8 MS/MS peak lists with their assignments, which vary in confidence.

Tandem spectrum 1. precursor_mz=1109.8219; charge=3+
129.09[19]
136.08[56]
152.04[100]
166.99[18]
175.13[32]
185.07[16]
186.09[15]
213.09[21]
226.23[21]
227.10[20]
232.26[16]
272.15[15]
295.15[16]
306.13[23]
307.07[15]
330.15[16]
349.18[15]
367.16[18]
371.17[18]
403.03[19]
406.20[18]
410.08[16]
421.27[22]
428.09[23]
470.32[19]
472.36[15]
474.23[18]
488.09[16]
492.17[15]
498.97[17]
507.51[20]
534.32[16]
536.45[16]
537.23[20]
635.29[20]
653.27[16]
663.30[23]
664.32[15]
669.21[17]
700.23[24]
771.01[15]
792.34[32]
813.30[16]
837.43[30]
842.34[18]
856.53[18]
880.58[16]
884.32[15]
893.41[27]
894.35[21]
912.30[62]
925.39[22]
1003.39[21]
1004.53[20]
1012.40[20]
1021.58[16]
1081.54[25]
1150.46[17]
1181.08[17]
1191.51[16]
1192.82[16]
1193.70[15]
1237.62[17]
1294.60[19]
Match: not identified

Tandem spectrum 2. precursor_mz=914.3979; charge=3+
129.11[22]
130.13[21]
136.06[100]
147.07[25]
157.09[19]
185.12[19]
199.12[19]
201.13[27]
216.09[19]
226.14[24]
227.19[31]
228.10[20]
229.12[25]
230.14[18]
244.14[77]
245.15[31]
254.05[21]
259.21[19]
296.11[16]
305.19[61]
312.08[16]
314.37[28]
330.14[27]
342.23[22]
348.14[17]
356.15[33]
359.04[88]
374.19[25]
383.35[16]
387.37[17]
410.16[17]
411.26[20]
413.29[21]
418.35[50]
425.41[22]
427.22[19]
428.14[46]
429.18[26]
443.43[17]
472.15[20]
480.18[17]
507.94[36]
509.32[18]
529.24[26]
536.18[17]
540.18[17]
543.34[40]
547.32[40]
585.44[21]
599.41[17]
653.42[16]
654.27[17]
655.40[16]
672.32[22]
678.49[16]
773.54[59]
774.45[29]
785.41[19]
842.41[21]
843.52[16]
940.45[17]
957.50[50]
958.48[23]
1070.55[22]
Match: NEDLAELLNGMDEELDS(ph)PEELGTK
Conf.: 0.99
Alternative assignments: -
Mass error: +1.6 ppm | Cleavages seen: 12 of 23
Annotated peaks:
129.11[22] <y1-H2O>
130.13[21] <none>
136.06[100] <none>
147.07[25] <y1>
157.09[19] <none>
185.12[19] <none>
199.12[19] <none>
201.13[27] <none>
216.09[19] <a2>
226.14[24] <b2-H2O>
227.19[31] <b2-NH3>
228.10[20] <none>
229.12[25] <none>
230.14[18] <none>
244.14[77] <b2>
245.15[31] <none>
254.05[21] <none>
259.21[19] <none>
296.11[16] <none>
305.19[61] <y3>
312.08[16] <none>
314.37[28] <none>
330.14[27] <none>
342.23[22] <none>
348.14[17] <none>
356.15[33] <none>
359.04[88] <b3>
374.19[25] <none>
383.35[16] <none>
387.37[17] <y7^2>
410.16[17] <none>
411.26[20] <none>
413.29[21] <none>
418.35[50] <y4>
425.41[22] <none>
427.22[19] <none>
428.14[46] <none>
429.18[26] <none>
443.43[17] <none>
472.15[20] <b4>
480.18[17] <none>
507.94[36] <none>
509.32[18] <none>
529.24[26] <y5-H2O>
536.18[17] <none>
540.18[17] <none>
543.34[40] <b5>
547.32[40] <y5>
585.44[21] <none>
599.41[17] <none>
653.42[16] <none>
654.27[17] <b6-H2O>
655.40[16] <none>
672.32[22] <b6>
678.49[16] <none>
773.54[59] <y7>
774.45[29] <y7 M+1>
785.41[19] <b7>
842.41[21] <y8-H3PO4>
843.52[16] <none>
940.45[17] <y8>
957.50[50] <y9-H3PO4>
958.48[23] <y9-H3PO4 M+1>
1070.55[22] <y10-H3PO4>

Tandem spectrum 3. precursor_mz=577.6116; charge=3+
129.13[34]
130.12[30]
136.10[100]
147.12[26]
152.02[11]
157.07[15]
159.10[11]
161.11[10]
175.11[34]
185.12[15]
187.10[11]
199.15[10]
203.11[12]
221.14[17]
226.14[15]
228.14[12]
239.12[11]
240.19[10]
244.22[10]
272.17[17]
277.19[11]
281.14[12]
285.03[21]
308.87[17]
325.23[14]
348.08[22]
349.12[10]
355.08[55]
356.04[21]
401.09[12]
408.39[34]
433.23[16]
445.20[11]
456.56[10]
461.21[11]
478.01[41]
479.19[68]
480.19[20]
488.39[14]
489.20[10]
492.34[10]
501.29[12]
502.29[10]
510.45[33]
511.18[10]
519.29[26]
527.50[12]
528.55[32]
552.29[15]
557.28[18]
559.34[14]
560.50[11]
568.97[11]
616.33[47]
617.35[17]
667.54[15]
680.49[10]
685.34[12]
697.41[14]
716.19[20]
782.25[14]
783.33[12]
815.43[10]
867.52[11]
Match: TTPPTQKPPS(ph)PPMSGK
Conf.: 0.99
Alternative assignments: -
Mass error: +1.1 ppm | Cleavages seen: 6 of 15
Annotated peaks:
129.13[34] <y1-H2O>
130.12[30] <none>
136.10[100] <none>
147.12[26] <y1>
152.02[11] <none>
157.07[15] <none>
159.10[11] <none>
161.11[10] <none>
175.11[34] <a2>
185.12[15] <b2-H2O>
187.10[11] <y2-NH3>
199.15[10] <none>
203.11[12] <b2>
221.14[17] <none>
226.14[15] <none>
228.14[12] <none>
239.12[11] <none>
240.19[10] <none>
244.22[10] <none>
272.17[17] <a3>
277.19[11] <none>
281.14[12] <none>
285.03[21] <none>
308.87[17] <y6^2>
325.23[14] <none>
348.08[22] <none>
349.12[10] <none>
355.08[55] <none>
356.04[21] <none>
401.09[12] <none>
408.39[34] <none>
433.23[16] <none>
445.20[11] <none>
456.56[10] <none>
461.21[11] <none>
478.01[41] <y13^3>
479.19[68] <none>
480.19[20] <none>
488.39[14] <none>
489.20[10] <none>
492.34[10] <none>
501.29[12] <y5-H2O>
502.29[10] <none>
510.45[33] <y14^3>
511.18[10] <none>
519.29[26] <y5>
527.50[12] <none>
528.55[32] <none>
552.29[15] <none>
557.28[18] <none>
559.34[14] <none>
560.50[11] <none>
568.97[11] <none>
616.33[47] <y6>
617.35[17] <none>
667.54[15] <none>
680.49[10] <none>
685.34[12] <y7-H3PO4>
697.41[14] <none>
716.19[20] <none>
782.25[14] <none>
783.33[12] <none>
815.43[10] <y15^2>
867.52[11] <none>

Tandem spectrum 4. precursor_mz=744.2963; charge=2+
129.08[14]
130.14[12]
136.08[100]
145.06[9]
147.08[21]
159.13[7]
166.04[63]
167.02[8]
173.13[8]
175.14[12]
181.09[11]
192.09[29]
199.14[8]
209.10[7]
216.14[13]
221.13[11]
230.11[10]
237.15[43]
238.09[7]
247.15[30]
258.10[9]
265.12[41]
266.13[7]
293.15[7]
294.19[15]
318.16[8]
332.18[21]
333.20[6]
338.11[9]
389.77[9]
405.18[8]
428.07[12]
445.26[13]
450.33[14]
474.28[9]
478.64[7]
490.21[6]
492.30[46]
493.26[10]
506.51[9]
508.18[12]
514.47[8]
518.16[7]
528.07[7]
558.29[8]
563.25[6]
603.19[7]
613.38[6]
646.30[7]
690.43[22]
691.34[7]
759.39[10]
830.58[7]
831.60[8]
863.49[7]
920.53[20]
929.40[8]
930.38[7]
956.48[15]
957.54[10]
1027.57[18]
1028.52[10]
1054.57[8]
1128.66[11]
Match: YTAGS(ph)AS(ph)PTPTFK
Conf.: 0.90
Alternative assignments: -
Mass error: -0.1 ppm | Cleavages seen: 5 of 12
Annotated peaks:
129.08[14] <y1-H2O>
130.14[12] <none>
136.08[100] <none>
145.06[9] <none>
147.08[21] <y1>
159.13[7] <none>
166.04[63] <none>
167.02[8] <none>
173.13[8] <none>
175.14[12] <none>
181.09[11] <none>
192.09[29] <none>
199.14[8] <none>
209.10[7] <none>
216.14[13] <none>
221.13[11] <none>
230.11[10] <none>
237.15[43] <a2>
238.09[7] <none>
247.15[30] <b2-H2O>
258.10[9] <none>
265.12[41] <b2>
266.13[7] <none>
293.15[7] <none>
294.19[15] <y2>
318.16[8] <b3-H2O>
332.18[21] <none>
333.20[6] <none>
338.11[9] <none>
389.77[9] <none>
405.18[8] <none>
428.07[12] <none>
445.26[13] <none>
450.33[14] <none>
474.28[9] <y4-H2O>
478.64[7] <none>
490.21[6] <none>
492.30[46] <y4>
493.26[10] <y4 M+1>
506.51[9] <none>
508.18[12] <none>
514.47[8] <none>
518.16[7] <none>
528.07[7] <none>
558.29[8] <none>
563.25[6] <y11-H3PO4^2>
603.19[7] <none>
613.38[6] <none>
646.30[7] <none>
690.43[22] <y6>
691.34[7] <y6 M+1>
759.39[10] <y7-H3PO4>
830.58[7] <y8-H3PO4>
831.60[8] <none>
863.49[7] <none>
920.53[20] <none>
929.40[8] <none>
930.38[7] <none>
956.48[15] <none>
957.54[10] <none>
1027.57[18] <none>
1028.52[10] <none>
1054.57[8] <y10-H3PO4>
1128.66[11] <none>

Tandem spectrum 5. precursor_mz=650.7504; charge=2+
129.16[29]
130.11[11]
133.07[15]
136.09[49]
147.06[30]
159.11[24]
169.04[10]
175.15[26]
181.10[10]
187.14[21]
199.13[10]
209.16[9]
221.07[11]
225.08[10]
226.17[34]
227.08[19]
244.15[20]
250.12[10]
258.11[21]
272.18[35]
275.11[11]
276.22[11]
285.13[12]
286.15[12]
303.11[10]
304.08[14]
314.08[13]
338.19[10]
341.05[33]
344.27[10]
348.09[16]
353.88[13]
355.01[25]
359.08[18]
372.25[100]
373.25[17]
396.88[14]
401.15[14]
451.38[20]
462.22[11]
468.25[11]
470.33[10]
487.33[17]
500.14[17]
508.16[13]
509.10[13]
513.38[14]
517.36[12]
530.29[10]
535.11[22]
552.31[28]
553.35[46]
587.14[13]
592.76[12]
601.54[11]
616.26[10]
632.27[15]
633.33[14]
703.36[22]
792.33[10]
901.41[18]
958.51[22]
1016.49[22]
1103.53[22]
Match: VSDS(ph)ESEDPQK
Conf.: 0.90
Alternative assignments: VSDSES(ph)EDPQK, 0.05
Mass error: -0.4 ppm | Cleavages seen: 7 of 10
Annotated peaks for the leading candidate:
129.16[29] <y1-H2O>
130.11[11] <none>
133.07[15] <none>
136.09[49] <none>
147.06[30] <y1>
159.11[24] <a2>
169.04[10] <b2-H2O>
175.15[26] <none>
181.10[10] <none>
187.14[21] <b2>
199.13[10] <none>
209.16[9] <none>
221.07[11] <none>
225.08[10] <none>
226.17[34] <none>
227.08[19] <none>
244.15[20] <none>
250.12[10] <none>
258.11[21] <y2-NH3>
272.18[35] <none>
275.11[11] <y2>
276.22[11] <none>
285.13[12] <none>
286.15[12] <none>
303.11[10] <none>
304.08[14] <none>
314.08[13] <none>
338.19[10] <none>
341.05[33] <none>
344.27[10] <none>
348.09[16] <none>
353.88[13] <none>
355.01[25] <none>
359.08[18] <none>
372.25[100] <y3>
373.25[17] <y3 M+1>
396.88[14] <none>
401.15[14] <none>
451.38[20] <none>
462.22[11] <none>
468.25[11] <none>
470.33[10] <y4-NH3>
487.33[17] <y4>
500.14[17] <b5-H3PO4 or y8^2>
508.16[13] <none>
509.10[13] <none>
513.38[14] <none>
517.36[12] <none>
530.29[10] <none>
535.11[22] <none>
552.31[28] <none>
553.35[46] <none>
587.14[13] <b6-H3PO4>
592.76[12] <none>
601.54[11] <none>
616.26[10] <y5>
632.27[15] <none>
633.33[14] <none>
703.36[22] <y6>
792.33[10] <none>
901.41[18] <y8-H3PO4>
958.51[22] <none>
1016.49[22] <y9-H3PO4>
1103.53[22] <y10-H3PO4>

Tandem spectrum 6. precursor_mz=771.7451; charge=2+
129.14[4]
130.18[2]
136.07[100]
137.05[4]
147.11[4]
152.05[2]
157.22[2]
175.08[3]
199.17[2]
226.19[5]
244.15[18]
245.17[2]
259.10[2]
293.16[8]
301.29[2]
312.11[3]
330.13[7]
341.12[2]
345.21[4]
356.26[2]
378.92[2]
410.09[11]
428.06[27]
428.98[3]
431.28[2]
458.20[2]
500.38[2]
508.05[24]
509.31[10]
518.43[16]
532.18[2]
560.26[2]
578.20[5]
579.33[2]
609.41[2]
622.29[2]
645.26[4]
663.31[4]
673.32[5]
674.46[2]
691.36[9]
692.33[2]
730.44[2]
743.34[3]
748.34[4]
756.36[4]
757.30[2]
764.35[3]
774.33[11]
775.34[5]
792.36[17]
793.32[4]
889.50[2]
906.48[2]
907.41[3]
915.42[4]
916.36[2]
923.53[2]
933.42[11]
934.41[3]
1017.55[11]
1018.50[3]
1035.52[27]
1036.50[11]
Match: no reliable match

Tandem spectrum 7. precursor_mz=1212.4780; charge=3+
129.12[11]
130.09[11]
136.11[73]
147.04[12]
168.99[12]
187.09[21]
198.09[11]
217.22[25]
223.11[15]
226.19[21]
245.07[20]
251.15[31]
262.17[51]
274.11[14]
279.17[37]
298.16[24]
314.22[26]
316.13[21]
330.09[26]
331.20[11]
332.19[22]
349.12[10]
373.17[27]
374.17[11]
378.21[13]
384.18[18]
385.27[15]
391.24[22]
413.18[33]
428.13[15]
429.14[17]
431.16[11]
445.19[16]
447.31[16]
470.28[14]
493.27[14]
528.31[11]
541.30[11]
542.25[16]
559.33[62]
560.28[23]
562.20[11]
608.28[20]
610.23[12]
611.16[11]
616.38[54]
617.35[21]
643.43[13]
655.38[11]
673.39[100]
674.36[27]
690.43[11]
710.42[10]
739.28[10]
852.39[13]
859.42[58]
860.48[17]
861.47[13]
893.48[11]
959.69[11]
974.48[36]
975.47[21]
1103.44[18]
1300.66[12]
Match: YDVDDPFSVEEGFSYATEGES(ph)QEDWGGPAEDK
Conf.: 0.75
Alternative assignments: YDVDDPFSVEEGFSYAT(ph)EGESQEDWGGPAEDK, 0.10; YDVDDPFSVEEGFS(ph)YATEGESQEDWGGPAEDK, 0.05
Annotated peaks for the leading candidate:
129.12[11] <y1-H2O>
130.09[11] <none>
136.11[73] <imm(Y)>
147.04[12] <y1>
168.99[12] <none>
187.09[21] <none>
198.09[11] <none>
217.22[25] <none>
223.11[15] <none>
226.19[21] <none>
245.07[20] <none>
251.15[31] <a2>
262.17[51] <y2>
274.11[14] <none>
279.17[37] <b2>
298.16[24] <none>
314.22[26] <none>
316.13[21] <none>
330.09[26] <none>
331.20[11] <none>
332.19[22] <none>
349.12[10] <none>
373.17[27] <none>
374.17[11] <none>
378.21[13] <b3>
384.18[18] <none>
385.27[15] <none>
391.24[22] <y3>
413.18[33] <none>
428.13[15] <none>
429.14[17] <none>
431.16[11] <none>
445.19[16] <none>
447.31[16] <none>
470.28[14] <none>
493.27[14] <b4>
528.31[11] <none>
541.30[11] <y5-H2O>
542.25[16] <none>
559.33[62] <y5>
560.28[23] <y5 M+1>
562.20[11] <none>
608.28[20] <b5>
610.23[12] <none>
611.16[11] <none>
616.38[54] <y6>
617.35[21] <y6 M+1>
643.43[13] <none>
655.38[11] <y7-H2O>
673.39[100] <y7>
674.36[27] <y7 M+1>
690.43[11] <none>
710.42[10] <none>
739.28[10] <none>
852.39[13] <b7>
859.42[58] <y8>
860.48[17] <y8 M+1>
861.47[13] <none>
893.48[11] <none>
959.69[11] <none>
974.48[36] <y9>
975.47[21] <y9 M+1>
1103.44[18] <y10>
1300.66[12] <none>

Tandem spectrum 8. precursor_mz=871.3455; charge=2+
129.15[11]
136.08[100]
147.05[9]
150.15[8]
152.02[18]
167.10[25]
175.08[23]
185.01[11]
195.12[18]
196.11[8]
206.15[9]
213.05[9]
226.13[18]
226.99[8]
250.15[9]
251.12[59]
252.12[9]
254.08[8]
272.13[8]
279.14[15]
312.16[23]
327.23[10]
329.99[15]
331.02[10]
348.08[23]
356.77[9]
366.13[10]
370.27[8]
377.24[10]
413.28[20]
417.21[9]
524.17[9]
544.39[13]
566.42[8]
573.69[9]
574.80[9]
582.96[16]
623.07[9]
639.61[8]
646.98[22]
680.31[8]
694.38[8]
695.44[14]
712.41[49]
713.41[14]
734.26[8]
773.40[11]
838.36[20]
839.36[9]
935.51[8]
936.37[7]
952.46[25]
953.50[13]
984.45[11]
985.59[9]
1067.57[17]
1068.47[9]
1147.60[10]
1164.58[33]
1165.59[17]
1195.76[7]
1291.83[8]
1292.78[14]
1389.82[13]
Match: MFSNPDNGS(ph)PAMTHR
Conf.: 0.99
Alternative assignments: -
Mass error: +0.9 ppm | Cleavages seen: 7 of 14
Annotated peaks:
129.15[11] <none>
136.08[100] <none>
147.05[9] <none>
150.15[8] <none>
152.02[18] <none>
167.10[25] <none>
175.08[23] <y1>
185.01[11] <none>
195.12[18] <none>
196.11[8] <none>
206.15[9] <none>
213.05[9] <none>
226.13[18] <none>
226.99[8] <none>
250.15[9] <none>
251.12[59] <a2>
252.12[9] <none>
254.08[8] <none>
272.13[8] <none>
279.14[15] <b2>
312.16[23] <y2>
327.23[10] <none>
329.99[15] <none>
331.02[10] <none>
348.08[23] <b3-H2O>
356.77[9] <none>
366.13[10] <b3>
370.27[8] <none>
377.24[10] <none>
413.28[20] <y3>
417.21[9] <none>
524.17[9] <none>
544.39[13] <y4>
566.42[8] <none>
573.69[9] <none>
574.80[9] <none>
582.96[16] <none>
623.07[9] <none>
639.61[8] <none>
646.98[22] <none>
680.31[8] <none>
694.38[8] <y6-H2O>
695.44[14] <y6-NH3>
712.41[49] <y6>
713.41[14] <y6 M+1>
734.26[8] <none>
773.40[11] <none>
838.36[20] <y8-H3PO4>
839.36[9] <y8-H3PO4 M+1>
935.51[8] <none>
936.37[7] <none>
952.46[25] <y9-H3PO4>
953.50[13] <y9-H3PO4 M+1>
984.45[11] <none>
985.59[9] <none>
1067.57[17] <y10-H3PO4>
1068.47[9] <y10-H3PO4 M+1>
1147.60[10] <none>
1164.58[33] <y11-H3PO4>
1165.59[17] <none>
1195.76[7] <none>
1291.83[8] <none>
1292.78[14] <none>
1389.82[13] <none>

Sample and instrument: Species of origin: Mus musculus. Run on Orbitrap Fusion Lumos. Fragment tolerance: 0.5 m/z.